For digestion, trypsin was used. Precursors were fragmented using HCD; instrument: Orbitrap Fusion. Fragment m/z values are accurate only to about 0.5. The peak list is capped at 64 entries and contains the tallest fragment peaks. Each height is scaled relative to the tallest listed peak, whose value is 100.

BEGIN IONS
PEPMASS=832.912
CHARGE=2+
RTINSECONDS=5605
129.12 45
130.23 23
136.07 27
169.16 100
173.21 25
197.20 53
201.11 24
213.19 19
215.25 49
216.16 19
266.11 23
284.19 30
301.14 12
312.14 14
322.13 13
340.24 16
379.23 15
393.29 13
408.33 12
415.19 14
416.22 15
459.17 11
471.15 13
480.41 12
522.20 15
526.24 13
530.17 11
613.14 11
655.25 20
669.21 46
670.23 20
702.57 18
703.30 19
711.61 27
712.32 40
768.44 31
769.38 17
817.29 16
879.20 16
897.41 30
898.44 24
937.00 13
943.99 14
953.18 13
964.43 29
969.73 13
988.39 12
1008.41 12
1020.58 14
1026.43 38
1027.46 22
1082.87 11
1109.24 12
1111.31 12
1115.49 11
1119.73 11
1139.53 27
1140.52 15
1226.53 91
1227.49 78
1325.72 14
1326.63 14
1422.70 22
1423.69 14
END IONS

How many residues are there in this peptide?
15 residues long.

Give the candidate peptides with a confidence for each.
ELPVSLEEVFNGCTK (99%)

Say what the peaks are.
1226.53 -> y11, 1227.49 -> y11 M+1, 215.25 -> a2, 669.21 -> y6, 129.12 -> y1-18, 712.32 -> y13(2+), 1026.43 -> y9, 768.44 -> y7 or b7, 897.41 -> y8, 1139.53 -> y10, 1422.70 -> y13, 1027.46 -> y9 M+1, 670.23 -> y6 M+1, 340.24 -> b3, 522.20 -> y5, 1140.52 -> y10 M+1, 1423.69 -> y13 M+1, 312.14 -> a3, 1325.72 -> y12, 1326.63 -> y12 M+1, 526.24 -> b5, 322.13 -> b3-18, 1008.41 -> y9-18, 408.33 -> y4